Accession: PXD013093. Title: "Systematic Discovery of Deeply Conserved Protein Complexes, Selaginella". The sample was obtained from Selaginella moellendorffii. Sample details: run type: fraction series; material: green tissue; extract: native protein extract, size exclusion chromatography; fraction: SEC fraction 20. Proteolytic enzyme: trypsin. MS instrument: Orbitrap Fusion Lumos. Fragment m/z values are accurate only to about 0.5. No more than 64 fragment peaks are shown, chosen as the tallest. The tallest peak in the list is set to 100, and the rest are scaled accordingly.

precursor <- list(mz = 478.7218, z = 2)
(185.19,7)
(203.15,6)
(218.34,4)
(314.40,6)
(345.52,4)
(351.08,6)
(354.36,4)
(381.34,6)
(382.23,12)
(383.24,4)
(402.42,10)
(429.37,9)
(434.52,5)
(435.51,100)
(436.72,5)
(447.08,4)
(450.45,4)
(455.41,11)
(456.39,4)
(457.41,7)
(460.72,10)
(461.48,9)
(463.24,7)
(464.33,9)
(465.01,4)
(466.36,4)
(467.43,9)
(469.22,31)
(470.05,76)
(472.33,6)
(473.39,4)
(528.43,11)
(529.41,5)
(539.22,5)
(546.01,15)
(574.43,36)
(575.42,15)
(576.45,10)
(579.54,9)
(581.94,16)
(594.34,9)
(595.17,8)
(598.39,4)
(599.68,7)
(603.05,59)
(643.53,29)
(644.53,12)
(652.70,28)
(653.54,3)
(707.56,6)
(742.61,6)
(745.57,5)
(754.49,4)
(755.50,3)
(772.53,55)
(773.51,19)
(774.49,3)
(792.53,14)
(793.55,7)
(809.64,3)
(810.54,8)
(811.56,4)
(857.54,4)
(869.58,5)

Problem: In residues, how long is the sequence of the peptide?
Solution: 8 amino acid residues.

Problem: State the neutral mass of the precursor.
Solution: Take the m/z, subtract 1.00728, multiply what remains by 2, and you get 955.429 Da.

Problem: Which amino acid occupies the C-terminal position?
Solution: Lysine (K)

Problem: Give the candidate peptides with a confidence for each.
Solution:
- SPEDFYAK	confident, 99%

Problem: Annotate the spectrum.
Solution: 185.19 is b2, 218.34 is y2, 314.40 is b3, 381.34 is y3, 429.37 is b4, 435.51 is y7^2+, 470.05 is p-H2O^2+, 528.43 is y4, 643.53 is y5, 644.53 is y5 iso1, 754.49 is y6-H2O, 772.53 is y6, 773.51 is y6 iso1, 792.53 is b7-H2O, 793.55 is b7-H2O iso1, 810.54 is b7, 811.56 is b7 iso1, 869.58 is y7

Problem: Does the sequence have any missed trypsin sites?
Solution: Count: 0.

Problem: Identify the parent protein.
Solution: Serine aminopeptidase S33 domain-containing protein (SELMODRAFT_447944, D8T3P7), residues 18 to 25; number of other genes with the same peptide: 1.